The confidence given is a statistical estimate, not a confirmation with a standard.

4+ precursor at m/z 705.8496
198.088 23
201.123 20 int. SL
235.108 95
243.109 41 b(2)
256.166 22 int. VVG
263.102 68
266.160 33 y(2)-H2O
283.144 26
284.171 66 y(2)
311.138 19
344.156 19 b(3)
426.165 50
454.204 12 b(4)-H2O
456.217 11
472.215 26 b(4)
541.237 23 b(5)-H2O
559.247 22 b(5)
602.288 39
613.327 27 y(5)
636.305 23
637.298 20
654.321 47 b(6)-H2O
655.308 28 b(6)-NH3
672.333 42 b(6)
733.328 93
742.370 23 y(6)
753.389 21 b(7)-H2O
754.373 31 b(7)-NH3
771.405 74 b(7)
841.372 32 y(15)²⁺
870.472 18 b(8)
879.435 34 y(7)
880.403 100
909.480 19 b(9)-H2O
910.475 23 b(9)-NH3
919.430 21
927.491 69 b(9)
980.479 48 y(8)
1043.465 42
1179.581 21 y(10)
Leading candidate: (+57.02)-GQTQSLVVGVLGTDNDAQTHESLEHK
How sure: moderate, 70%
Also possible: nothing close
Observed mass: 2819.369 Da

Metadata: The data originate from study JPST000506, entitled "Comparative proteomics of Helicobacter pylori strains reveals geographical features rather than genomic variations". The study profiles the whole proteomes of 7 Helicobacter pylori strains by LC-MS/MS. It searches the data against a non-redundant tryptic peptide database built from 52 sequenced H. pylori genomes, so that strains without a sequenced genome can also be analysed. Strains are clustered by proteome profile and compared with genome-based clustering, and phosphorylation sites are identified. Cleaved with trypsin.